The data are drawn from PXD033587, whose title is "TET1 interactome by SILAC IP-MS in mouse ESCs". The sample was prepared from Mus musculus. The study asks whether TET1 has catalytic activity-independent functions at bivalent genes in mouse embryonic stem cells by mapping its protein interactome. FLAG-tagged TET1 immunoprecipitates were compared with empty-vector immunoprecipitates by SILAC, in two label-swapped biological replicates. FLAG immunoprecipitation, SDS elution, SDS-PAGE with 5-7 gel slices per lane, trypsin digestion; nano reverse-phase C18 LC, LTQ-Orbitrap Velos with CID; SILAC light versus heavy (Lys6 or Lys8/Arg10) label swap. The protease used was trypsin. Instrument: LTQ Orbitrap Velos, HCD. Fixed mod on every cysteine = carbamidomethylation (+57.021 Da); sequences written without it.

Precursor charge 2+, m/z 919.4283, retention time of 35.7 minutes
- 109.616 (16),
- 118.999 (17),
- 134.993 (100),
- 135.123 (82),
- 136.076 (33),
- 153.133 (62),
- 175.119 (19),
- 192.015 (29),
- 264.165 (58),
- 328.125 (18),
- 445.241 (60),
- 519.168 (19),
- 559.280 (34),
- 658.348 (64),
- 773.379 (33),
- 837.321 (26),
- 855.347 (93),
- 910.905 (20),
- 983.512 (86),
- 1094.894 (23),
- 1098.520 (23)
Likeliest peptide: GGSDDSSK[Label:13C(6)]DPIDVNYEK[Label:13C(6)] [99%]
Mass error: +0.2 ppm
Bond coverage: 8 of 16
Protein: Poly [ADP-ribose] polymerase 1 (Parp1, P11103)
Protein positions: 779-795
Taxon: Mus musculus
Neutral mass: 1836.842 Da
Marked peaks: 855.35 b9, 983.51 y8, 135.12 y1-H2O, 658.35 y5, 153.13 y1, 445.24 y3, 264.17 y2-H2O, 559.28 y4, 136.08 immonium Y, 773.38 y6, 837.32 b9-H2O, 1098.52 y9, 910.91 prec-NH3^2+, 519.17 b6